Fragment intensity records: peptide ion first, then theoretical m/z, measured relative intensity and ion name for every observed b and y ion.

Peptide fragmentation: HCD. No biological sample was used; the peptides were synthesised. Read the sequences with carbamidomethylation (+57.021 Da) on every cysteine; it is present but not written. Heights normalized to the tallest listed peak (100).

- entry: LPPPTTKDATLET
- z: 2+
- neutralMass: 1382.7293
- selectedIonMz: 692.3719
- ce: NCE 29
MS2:
moz: 120.066 | intensity: 5 | id: y1 / moz: 211.144 | intensity: 52 | id: b2 / moz: 249.108 | intensity: 4 | id: y2 / moz: 308.197 | intensity: 6 | id: b3 / moz: 362.192 | intensity: 2 | id: y3 / moz: 511.779 | intensity: 4 | id: b10 2+ / moz: 538.777 | intensity: 6 | id: y10 2+ / moz: 568.322 | intensity: 2 | id: b11 2+ / moz: 587.304 | intensity: 60 | id: y11 2+ / moz: 632.843 | intensity: 6 | id: b12 2+ /
moz: 635.830 | intensity: 83 | id: y12 2+ / moz: 777.399 | intensity: 3 | id: y7 / moz: 850.467 | intensity: 1 | id: b8 / moz: 878.447 | intensity: 2 | id: y8 / moz: 921.504 | intensity: 2 | id: b9 / moz: 979.494 | intensity: 4 | id: y9 / moz: 1022.552 | intensity: 4 | id: b10 / moz: 1076.547 | intensity: 17 | id: y10 / moz: 1135.636 | intensity: 4 | id: b11 / moz: 1173.600 | intensity: 100 | id: y11

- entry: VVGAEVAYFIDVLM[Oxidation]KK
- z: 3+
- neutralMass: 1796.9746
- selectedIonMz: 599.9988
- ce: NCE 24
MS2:
moz: 199.144 | intensity: 22 | id: b2 / moz: 256.166 | intensity: 2 | id: b3 / moz: 622.341 | intensity: 2 | id: y10 2+ / moz: 671.876 | intensity: 3 | id: y11 2+ / moz: 736.397 | intensity: 5 | id: y12 2+ / moz: 749.423 | intensity: 1 | id: y6 / moz: 771.915 | intensity: 3 | id: y13 2+ / moz: 800.426 | intensity: 100 | id: y14 2+ / moz: 849.960 | intensity: 11 | id: y15 2+ / moz: 862.507 | intensity: 1 | id: y7 /
moz: 1009.575 | intensity: 2 | id: y8 / moz: 1172.638 | intensity: 1 | id: y9

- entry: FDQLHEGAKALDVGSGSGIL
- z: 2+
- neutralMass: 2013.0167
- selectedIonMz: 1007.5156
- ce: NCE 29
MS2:
moz: 245.186 | intensity: 21 | id: y2 / moz: 391.161 | intensity: 88 | id: b3 / moz: 590.314 | intensity: 38 | id: y7 / moz: 641.304 | intensity: 71 | id: b5 / moz: 663.328 | intensity: 26 | id: b12 2+ / moz: 741.373 | intensity: 21 | id: b14 2+ / moz: 770.347 | intensity: 85 | id: b6 / moz: 804.410 | intensity: 24 | id: y9 / moz: 813.400 | intensity: 24 | id: b16 2+ / moz: 827.368 | intensity: 24 | id: b7 /
moz: 856.916 | intensity: 29 | id: b17 2+ / moz: 885.426 | intensity: 100 | id: b18 2+ / moz: 898.405 | intensity: 65 | id: b8 / moz: 941.968 | intensity: 82 | id: b19 2+ / moz: 1026.500 | intensity: 29 | id: b9 / moz: 1097.537 | intensity: 29 | id: b10 / moz: 1210.621 | intensity: 38 | id: b11 / moz: 1244.684 | intensity: 38 | id: y14 / moz: 1325.648 | intensity: 65 | id: b12 / moz: 1373.727 | intensity: 21 | id: y15 /
moz: 1424.717 | intensity: 68 | id: b13 / moz: 1481.738 | intensity: 18 | id: b14

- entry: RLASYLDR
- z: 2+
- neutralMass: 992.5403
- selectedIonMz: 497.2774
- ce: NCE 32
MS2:
moz: 175.119 | intensity: 100 | id: y1 / moz: 270.192 | intensity: 2 | id: b2 / moz: 290.146 | intensity: 4 | id: y2 / moz: 341.230 | intensity: 4 | id: b3 / moz: 428.262 | intensity: 11 | id: b4 / moz: 566.293 | intensity: 3 | id: y4 / moz: 591.325 | intensity: 29 | id: b5 / moz: 653.325 | intensity: 9 | id: y5 / moz: 704.409 | intensity: 19 | id: b6 / moz: 724.362 | intensity: 27 | id: y6 /
moz: 819.436 | intensity: 81 | id: b7 / moz: 837.446 | intensity: 42 | id: y7